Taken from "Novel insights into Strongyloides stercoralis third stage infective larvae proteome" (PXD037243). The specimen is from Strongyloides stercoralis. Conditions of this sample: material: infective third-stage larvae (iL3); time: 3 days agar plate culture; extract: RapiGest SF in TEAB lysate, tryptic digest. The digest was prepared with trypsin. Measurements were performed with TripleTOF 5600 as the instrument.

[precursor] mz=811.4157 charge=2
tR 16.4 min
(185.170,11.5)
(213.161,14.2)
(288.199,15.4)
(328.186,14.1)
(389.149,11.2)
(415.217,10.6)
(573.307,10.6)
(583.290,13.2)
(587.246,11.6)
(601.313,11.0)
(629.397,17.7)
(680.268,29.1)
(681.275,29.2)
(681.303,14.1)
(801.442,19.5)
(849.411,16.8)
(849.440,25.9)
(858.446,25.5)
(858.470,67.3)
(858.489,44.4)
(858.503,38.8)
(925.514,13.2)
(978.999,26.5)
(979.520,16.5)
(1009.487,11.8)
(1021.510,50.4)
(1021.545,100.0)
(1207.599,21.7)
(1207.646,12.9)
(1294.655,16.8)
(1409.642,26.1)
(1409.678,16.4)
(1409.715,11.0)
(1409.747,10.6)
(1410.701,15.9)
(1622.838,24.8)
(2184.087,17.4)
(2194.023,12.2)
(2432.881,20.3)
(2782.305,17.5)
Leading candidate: VIDSWYGGDVIELR
Estimated probability: 99%
Modifications: none
Precursor error: +1.3 ppm
Bonds covered: 8 of 13
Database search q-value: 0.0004
From protein: NADH dehydrogenase [ubiquinone] 1 beta subcomplex subunit 9 (A0A0K0DXS8)
Protein positions: 28-41
Taxon: Strongyloides stercoralis
Peak labels: y2 +LR 288.199; y5 +VIE 629.397; y7 +GD 801.442; y8 +G 858.470; y9 +Y 1021.545; y10 +W 1207.599; y11 +S 1294.655; y12 +D 1409.678; b2 +VI 213.161; b3 +D 328.186; b4 +S 415.217; b5-H2O 583.290